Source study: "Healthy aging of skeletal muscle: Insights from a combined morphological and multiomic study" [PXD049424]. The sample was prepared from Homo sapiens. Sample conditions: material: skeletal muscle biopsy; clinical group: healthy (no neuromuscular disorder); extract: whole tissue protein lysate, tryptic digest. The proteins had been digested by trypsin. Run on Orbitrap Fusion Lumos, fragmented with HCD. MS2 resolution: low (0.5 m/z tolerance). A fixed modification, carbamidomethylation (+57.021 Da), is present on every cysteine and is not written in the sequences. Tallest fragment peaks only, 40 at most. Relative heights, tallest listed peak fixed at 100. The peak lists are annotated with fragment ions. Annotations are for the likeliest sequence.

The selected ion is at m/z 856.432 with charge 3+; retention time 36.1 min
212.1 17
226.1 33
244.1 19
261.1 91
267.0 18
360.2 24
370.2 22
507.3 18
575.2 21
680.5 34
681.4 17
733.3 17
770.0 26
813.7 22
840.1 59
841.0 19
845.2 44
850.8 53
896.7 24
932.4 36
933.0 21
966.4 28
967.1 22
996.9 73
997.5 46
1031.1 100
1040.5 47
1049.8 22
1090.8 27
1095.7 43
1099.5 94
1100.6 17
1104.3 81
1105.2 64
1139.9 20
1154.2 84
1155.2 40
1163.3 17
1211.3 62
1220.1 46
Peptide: none found